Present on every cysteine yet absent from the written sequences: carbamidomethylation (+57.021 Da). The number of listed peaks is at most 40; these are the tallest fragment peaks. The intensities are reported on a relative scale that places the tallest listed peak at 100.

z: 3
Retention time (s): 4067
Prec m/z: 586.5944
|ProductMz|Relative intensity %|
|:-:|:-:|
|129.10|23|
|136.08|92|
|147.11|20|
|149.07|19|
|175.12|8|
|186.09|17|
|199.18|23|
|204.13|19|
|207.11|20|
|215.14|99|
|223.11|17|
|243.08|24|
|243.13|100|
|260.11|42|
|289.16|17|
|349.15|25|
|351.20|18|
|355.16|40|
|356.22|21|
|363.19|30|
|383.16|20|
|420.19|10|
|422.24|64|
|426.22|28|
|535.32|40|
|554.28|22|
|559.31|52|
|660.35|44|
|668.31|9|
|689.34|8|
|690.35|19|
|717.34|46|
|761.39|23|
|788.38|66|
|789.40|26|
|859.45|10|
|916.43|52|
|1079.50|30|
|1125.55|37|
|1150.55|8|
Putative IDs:
1. MQYANAYQAYQHNR, 0.90
Modified residues: none
Chemical formula: C76H108N24O23S
Monoisotopic mass: 1756.7740 Da
Intensity explained: 37%
Bond coverage: 11 of 13
Order not fixed by the main ion series: M1-Q2, A4-N5
Assignments: {"Y immonium": 136.08, "y1": 175.12, "b2-NH3": 243.08, "b2": 260.11, "y2": 289.16, "internal YAN": 349.15, "internal YANA": 420.19, "y3": 426.22, "y4": 554.28, "y11^2": 668.31, "y5": 717.34, "y6": 788.38, "y7": 916.43, "y8": 1079.50, "y9": 1150.55}

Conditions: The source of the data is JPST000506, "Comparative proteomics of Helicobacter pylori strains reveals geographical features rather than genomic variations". Bacterial cell lysates digested with trypsin, with phosphopeptide analysis; LC-MS/MS on Q Exactive and TripleTOF 5600 instruments. Conditions of this sample: organism: Helicobacter pylori. Digestion of the proteins employed trypsin.